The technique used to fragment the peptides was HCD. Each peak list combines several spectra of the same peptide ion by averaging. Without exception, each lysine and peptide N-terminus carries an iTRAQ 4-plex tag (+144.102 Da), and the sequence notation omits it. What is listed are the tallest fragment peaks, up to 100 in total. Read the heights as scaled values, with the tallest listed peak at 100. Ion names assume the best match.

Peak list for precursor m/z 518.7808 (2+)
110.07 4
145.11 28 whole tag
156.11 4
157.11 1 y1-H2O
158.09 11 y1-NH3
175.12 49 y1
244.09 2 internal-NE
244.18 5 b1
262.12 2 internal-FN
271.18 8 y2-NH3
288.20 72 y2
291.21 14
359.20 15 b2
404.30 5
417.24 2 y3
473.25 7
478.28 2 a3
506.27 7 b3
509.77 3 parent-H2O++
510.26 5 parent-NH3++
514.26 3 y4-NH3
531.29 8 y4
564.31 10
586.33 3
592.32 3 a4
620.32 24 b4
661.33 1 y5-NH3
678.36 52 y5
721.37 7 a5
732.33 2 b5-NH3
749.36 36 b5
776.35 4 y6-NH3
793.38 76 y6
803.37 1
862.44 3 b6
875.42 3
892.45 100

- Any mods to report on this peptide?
  No modification to report.

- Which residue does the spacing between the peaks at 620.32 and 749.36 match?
  gap=129.04; residue=glutamate (E); residue mass=129.04

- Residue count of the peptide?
  7 residues long.

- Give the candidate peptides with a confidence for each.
  VDFNEIR
Est. probability: 0.99

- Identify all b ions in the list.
  b1, b2, b3, b4, b5 and b6.

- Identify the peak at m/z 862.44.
  mz=862.44; ion=b6; description=the first 6 residues (VDFNEI), charge 1+

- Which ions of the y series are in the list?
  y1, y2, y3, y4, y5 and y6.